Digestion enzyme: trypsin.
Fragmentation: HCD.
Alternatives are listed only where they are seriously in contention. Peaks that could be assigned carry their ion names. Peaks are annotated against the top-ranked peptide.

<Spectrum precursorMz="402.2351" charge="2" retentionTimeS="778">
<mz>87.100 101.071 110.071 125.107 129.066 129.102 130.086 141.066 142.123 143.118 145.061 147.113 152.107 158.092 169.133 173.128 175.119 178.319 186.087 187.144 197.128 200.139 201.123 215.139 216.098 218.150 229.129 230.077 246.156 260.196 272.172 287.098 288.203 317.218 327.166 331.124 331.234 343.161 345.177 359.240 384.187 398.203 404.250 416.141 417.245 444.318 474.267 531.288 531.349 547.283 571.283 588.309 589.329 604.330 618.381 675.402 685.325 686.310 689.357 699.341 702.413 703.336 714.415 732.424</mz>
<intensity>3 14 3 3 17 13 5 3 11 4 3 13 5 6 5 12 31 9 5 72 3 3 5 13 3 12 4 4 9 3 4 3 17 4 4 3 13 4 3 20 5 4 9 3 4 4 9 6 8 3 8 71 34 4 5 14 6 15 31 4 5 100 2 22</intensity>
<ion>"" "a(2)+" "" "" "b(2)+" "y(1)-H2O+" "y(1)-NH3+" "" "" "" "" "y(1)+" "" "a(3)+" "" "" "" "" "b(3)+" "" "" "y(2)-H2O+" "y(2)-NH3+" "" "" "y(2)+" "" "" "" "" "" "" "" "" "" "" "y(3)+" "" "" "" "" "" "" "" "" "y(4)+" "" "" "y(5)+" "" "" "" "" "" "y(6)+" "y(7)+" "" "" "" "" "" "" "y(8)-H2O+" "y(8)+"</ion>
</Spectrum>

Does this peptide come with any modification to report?
None.

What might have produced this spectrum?
AGGSSILAK [0.99]